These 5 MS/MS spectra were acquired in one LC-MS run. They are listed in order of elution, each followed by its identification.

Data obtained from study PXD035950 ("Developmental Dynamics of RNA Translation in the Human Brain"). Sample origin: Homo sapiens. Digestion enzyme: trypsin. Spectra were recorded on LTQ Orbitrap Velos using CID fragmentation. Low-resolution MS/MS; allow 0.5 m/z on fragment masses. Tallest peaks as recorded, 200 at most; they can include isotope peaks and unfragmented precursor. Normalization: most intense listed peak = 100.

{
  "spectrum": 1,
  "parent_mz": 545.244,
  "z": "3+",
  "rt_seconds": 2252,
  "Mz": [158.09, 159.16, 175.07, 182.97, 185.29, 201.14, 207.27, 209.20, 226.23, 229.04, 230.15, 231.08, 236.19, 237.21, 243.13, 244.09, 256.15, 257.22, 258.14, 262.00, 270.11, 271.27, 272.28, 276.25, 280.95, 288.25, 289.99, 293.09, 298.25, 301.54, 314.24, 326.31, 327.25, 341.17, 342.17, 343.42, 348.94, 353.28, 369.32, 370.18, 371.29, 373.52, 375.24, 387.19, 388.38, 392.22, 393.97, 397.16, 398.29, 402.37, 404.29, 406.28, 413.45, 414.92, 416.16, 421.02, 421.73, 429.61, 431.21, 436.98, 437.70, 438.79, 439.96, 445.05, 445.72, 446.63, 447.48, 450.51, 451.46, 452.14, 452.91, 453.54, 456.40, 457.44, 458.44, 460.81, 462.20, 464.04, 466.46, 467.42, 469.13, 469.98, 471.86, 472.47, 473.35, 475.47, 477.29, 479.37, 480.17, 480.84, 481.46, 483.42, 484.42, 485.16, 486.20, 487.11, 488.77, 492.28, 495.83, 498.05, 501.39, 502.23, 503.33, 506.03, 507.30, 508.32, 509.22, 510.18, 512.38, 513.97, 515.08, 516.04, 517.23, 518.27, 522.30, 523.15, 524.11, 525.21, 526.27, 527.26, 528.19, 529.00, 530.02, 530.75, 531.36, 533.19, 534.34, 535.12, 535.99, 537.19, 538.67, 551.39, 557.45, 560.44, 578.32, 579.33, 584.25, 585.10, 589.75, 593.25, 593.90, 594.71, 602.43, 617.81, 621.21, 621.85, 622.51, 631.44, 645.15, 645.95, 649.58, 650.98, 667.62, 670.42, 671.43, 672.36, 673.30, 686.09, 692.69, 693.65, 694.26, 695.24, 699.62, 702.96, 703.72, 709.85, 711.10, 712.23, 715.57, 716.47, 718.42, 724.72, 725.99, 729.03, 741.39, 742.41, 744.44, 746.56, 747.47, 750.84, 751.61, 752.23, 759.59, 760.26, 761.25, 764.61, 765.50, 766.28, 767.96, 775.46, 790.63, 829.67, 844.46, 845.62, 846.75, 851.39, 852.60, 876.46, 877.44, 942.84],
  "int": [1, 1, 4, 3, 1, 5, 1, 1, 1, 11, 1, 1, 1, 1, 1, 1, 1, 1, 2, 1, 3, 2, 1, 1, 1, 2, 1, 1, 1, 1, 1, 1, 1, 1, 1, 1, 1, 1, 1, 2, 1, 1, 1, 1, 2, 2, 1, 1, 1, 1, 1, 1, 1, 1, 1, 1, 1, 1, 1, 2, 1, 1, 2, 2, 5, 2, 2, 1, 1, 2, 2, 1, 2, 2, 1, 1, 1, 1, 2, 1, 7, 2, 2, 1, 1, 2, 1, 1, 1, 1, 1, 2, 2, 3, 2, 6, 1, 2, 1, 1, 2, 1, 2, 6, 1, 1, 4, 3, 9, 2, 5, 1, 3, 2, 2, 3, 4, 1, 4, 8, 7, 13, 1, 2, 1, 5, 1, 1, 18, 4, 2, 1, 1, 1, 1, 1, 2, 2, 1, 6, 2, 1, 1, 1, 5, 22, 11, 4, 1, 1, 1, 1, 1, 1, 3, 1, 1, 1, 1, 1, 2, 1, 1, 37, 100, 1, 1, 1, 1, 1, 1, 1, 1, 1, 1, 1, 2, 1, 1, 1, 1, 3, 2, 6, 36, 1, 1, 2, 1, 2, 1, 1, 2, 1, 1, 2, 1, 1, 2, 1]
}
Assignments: 175.07 = y1 +R, 388.38 = y3 +NV, 503.33 = y4 +N[+0.9840], 631.44 = y5 +K, 529.00 = y8^2 +YM[+15.9949]D, 593.25 = y9^2 +E, 621.85 = y10^2 +G, 703.72 = y11^2 +Y, 761.25 = y12^2 +D, 229.04 = b2 +ID, 485.16 = y4-H2O, 201.14 = a2
Candidate: IDYGEYM[+15.9949]DKN[+0.9840]NVR
Reliability: high, 90%
Competing matches: IDYGEYM[+15.9949]DKNN[+0.9840]VR, very low, 10%
The site of the modification is ambiguous.

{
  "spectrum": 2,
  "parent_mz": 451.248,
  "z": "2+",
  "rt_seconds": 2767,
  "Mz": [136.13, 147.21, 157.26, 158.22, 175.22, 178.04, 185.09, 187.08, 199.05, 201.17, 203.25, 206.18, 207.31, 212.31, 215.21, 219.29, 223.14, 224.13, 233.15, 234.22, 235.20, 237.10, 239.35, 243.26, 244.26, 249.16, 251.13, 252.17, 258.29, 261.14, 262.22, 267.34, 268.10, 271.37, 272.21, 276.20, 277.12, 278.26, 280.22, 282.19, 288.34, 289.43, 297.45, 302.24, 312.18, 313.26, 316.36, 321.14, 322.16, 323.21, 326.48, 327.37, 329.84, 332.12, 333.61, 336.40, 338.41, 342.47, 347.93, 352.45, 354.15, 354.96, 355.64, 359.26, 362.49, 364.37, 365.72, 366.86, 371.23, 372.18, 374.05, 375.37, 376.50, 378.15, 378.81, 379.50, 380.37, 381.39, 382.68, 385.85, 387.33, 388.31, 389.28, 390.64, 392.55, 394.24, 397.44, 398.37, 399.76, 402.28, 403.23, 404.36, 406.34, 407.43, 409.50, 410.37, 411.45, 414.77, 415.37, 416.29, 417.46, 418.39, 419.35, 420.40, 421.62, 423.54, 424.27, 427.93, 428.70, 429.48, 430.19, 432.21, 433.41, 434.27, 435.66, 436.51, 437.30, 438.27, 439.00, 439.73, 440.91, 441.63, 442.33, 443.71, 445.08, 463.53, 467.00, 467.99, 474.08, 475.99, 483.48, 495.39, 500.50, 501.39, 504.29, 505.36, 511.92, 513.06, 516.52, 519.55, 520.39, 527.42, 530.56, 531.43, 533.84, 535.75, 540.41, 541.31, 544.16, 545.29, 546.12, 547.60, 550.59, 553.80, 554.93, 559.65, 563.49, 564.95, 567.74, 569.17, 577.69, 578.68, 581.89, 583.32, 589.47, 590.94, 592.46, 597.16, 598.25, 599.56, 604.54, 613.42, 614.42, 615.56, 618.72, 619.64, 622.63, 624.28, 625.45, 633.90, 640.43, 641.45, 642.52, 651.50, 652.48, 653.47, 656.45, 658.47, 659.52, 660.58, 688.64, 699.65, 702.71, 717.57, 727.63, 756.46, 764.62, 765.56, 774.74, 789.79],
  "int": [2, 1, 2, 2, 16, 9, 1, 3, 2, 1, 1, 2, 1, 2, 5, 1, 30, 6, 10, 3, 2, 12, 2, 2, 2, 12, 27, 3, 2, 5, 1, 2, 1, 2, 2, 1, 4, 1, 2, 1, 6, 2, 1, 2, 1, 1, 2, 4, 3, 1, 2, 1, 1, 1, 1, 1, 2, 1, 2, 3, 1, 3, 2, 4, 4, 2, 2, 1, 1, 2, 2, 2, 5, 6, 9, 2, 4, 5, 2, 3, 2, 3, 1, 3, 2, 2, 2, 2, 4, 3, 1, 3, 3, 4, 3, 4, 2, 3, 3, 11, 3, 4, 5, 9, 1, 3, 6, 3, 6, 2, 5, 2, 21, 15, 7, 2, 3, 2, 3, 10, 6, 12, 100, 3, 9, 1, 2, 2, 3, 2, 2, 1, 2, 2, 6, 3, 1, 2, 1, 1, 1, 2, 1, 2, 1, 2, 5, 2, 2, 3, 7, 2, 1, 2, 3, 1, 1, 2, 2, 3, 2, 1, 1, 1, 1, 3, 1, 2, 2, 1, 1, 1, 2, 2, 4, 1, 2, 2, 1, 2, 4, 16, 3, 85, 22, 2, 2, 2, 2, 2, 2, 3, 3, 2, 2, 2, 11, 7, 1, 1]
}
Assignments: 175.22 = y1 +R, 375.37 = y3 +IS, 651.50 = y5 +FE, 764.62 = y6 +I, 251.13 = b2 +HI, 527.42 = b4 +FE, 640.43 = b5 +I, 233.15 = b2-H2O, 380.37 = b3-H2O, 223.14 = a2, 442.33 = precursor-H2O^2, 652.48 = y5 iso1, 765.56 = y6 iso1
Candidate: HIFEISR
Reliability: very high, 98%

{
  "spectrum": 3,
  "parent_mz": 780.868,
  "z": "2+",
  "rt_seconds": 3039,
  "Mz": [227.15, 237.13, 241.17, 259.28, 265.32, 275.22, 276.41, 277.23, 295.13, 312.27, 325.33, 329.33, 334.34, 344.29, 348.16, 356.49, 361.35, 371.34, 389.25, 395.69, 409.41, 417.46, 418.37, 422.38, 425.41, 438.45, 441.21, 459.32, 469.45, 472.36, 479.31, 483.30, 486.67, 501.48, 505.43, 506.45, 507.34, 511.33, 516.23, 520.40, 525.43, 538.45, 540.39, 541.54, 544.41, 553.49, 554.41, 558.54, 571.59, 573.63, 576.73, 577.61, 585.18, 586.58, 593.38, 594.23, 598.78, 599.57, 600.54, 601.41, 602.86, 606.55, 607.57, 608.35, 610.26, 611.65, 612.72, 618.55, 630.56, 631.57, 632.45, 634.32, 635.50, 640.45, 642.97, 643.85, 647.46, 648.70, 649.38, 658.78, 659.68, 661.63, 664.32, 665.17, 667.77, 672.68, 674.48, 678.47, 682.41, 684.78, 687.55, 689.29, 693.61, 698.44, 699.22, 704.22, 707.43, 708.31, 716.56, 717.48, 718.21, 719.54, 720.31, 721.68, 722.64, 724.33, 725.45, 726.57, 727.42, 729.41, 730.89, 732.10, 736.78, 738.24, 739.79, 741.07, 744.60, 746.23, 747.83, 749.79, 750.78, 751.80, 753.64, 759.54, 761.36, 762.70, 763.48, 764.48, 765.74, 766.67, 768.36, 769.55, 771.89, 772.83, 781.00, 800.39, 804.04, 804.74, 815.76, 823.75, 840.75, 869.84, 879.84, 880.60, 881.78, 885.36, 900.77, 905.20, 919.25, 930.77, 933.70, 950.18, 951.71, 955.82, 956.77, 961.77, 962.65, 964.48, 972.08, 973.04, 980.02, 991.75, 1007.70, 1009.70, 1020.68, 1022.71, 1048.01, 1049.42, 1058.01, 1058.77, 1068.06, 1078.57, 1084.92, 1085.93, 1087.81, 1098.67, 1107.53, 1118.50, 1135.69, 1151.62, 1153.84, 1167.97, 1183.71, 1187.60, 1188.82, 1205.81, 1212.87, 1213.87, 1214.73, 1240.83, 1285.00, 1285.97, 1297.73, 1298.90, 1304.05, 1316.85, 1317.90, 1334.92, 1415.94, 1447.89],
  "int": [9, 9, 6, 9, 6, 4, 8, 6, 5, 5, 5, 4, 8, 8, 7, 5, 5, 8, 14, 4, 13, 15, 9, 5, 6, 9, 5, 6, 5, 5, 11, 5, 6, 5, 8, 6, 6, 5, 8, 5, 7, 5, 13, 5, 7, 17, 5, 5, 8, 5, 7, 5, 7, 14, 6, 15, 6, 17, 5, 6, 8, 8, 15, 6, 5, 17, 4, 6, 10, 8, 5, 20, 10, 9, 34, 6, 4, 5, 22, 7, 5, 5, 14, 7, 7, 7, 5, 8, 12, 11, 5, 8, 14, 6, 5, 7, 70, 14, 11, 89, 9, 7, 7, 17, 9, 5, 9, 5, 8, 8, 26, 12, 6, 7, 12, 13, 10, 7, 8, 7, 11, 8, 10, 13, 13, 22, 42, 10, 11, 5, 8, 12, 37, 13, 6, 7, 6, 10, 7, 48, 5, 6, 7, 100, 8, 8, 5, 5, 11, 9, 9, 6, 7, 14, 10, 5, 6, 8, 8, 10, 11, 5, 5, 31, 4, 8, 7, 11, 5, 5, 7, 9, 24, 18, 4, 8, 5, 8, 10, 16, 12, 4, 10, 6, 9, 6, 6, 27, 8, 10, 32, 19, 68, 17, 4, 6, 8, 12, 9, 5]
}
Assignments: 606.55 = y5, 719.54 = y6 +L, 962.65 = y8 +KD, 1205.81 = y10 +NE, 1334.92 = y11 +E, 1447.89 = y12 +L, 356.49 = b3 +ILE, 599.57 = b5 +NE, 955.82 = b8 +KDL, 1084.92 = b9 +E, 1213.87 = b10 +E, 1285.00 = b11 +A, 642.97 = b11^2, 1316.85 = y11-H2O, 571.59 = a5, 771.89 = precursor-H2O^2, 600.54 = b5 iso1, 956.77 = b8 iso1, 1085.93 = b9 iso1, 1214.73 = b10 iso1, 1285.97 = b11 iso1
Candidate: ILENEKDLEEAEE
Reliability: very high, 98%

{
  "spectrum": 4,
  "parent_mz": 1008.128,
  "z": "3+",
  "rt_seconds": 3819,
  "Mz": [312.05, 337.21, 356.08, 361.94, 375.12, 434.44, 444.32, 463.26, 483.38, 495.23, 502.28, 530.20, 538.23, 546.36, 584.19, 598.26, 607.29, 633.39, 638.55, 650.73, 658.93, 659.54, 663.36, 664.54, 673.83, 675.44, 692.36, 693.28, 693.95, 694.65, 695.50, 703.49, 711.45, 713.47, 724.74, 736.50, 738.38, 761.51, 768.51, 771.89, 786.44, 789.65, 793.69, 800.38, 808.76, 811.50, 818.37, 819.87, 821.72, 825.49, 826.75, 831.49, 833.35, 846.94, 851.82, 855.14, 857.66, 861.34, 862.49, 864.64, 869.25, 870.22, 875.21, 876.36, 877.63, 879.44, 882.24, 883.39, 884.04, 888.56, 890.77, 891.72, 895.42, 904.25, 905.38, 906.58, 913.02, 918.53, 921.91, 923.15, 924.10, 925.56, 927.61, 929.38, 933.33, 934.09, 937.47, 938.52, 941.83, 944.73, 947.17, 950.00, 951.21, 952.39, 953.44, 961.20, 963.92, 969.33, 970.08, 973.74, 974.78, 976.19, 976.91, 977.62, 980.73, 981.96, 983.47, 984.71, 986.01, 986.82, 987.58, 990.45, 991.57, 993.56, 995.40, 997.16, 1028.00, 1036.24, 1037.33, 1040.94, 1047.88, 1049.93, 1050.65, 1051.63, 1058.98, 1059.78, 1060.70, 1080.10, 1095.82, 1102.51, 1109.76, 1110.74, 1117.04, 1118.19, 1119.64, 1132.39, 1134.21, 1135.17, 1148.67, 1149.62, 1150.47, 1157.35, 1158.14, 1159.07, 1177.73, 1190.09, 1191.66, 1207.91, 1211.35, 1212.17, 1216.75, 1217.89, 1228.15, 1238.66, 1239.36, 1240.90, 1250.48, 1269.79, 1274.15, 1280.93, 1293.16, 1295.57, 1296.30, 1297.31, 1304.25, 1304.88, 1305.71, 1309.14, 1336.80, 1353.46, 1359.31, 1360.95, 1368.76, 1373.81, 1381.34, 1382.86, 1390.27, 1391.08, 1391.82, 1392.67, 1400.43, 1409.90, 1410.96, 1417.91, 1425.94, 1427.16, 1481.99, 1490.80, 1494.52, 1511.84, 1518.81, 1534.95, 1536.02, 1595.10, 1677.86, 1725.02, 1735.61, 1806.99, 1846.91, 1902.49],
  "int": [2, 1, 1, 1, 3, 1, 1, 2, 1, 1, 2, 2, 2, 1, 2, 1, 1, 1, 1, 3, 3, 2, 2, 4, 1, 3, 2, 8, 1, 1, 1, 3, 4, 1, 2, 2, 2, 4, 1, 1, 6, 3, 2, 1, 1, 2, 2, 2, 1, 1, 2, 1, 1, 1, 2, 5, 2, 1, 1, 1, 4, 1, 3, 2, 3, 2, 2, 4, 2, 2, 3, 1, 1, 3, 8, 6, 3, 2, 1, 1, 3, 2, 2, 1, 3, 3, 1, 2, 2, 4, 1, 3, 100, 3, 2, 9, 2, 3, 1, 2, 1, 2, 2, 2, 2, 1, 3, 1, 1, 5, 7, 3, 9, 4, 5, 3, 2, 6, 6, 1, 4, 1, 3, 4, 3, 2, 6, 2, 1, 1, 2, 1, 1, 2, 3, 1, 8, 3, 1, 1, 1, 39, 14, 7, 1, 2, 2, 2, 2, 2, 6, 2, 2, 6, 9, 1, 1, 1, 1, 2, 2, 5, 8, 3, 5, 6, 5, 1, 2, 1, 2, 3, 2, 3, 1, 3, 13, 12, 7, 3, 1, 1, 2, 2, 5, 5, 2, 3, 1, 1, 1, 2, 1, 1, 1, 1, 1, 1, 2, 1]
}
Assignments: 905.38 = y8, 1119.64 = y10 +DV, 1216.75 = y11 +P, 961.20 = y17^2, 1157.35 = y21^2, 1238.66 = y22^2 +Y, 1425.94 = y25^2 +PYN, 951.21 = y25^3, 1373.81 = b12, 904.25 = b16^2, 1390.27 = b25^2, 703.49 = y6-H2O, 987.58 = y9-NH3, 692.36 = b6-H2O, 1217.89 = y11 iso1
Candidate: ATPYNYPVPVRDDGNM[+15.9949]PDVPSHPQDPQ
Reliability: very high, 98%

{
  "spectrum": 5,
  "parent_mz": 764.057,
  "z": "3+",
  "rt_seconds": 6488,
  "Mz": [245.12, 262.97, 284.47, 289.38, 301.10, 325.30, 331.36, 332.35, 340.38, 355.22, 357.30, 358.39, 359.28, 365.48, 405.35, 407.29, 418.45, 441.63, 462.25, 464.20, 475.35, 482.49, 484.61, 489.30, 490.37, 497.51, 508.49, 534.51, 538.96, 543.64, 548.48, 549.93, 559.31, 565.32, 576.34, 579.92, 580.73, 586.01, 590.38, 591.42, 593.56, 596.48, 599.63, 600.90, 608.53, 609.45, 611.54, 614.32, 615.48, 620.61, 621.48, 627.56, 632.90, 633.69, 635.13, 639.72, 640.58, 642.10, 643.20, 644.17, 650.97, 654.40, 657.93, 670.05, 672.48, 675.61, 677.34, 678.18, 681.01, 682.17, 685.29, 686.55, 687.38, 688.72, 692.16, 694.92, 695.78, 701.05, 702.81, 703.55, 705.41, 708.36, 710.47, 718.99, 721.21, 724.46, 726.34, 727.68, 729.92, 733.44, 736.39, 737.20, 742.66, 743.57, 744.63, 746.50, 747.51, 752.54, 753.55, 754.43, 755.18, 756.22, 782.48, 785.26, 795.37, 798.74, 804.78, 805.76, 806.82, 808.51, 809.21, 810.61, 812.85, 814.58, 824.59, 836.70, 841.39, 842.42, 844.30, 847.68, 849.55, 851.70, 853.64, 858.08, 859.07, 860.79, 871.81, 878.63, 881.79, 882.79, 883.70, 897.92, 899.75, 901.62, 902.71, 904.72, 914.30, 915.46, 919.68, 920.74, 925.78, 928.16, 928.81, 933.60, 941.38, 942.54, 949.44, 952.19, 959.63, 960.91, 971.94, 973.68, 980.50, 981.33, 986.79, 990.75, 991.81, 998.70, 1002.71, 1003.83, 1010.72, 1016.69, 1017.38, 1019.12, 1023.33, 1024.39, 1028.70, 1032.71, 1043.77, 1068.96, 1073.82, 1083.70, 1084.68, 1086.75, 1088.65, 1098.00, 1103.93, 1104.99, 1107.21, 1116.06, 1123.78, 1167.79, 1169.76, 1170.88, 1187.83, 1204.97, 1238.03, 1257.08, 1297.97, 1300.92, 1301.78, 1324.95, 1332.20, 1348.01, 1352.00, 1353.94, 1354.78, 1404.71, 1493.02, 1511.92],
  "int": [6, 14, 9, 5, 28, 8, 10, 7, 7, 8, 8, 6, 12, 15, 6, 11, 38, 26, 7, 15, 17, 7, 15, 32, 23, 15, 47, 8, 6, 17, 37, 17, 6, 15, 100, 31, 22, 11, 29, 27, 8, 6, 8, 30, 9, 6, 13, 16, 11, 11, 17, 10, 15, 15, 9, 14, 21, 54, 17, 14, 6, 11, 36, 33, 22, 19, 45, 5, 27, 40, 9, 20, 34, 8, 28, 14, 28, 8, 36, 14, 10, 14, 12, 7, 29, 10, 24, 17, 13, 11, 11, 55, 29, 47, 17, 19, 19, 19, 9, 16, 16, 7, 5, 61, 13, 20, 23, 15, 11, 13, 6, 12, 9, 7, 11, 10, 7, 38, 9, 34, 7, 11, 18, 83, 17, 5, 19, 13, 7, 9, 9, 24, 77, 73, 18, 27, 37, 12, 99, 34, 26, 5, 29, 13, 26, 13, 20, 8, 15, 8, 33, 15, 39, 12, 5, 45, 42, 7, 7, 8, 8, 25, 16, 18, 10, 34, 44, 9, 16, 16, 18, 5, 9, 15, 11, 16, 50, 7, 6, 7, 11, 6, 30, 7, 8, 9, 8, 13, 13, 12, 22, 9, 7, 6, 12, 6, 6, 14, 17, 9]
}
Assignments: 331.36 = y3 +LAK, 418.45 = y4 +S, 489.30 = y5 +A, 576.34 = y6 +S, 675.61 = y7 +V, 804.78 = y8 +E, 919.68 = y9 +D, 990.75 = y10 +A, 1103.93 = y11 +L, 475.35 = b4, 590.38 = b5 +D, 677.34 = b6 +S, 1086.75 = b10, 1300.92 = b12 +TL, 650.97 = b12^2, 808.51 = b15^2 +ADE, 858.08 = b16^2 +V, 901.62 = b17^2 +S, 980.50 = b19^2 +AS, 998.70 = b9-NH3, 642.10 = b12-H2O^2, 928.16 = b18-H2O^2, 678.18 = b6 iso1, 805.76 = y8 iso1, 920.74 = y9 iso1, 1104.99 = y11 iso1
Candidate: IDM[+15.9949]VDSPQLATLADEVSASLAK
Reliability: very high, 98%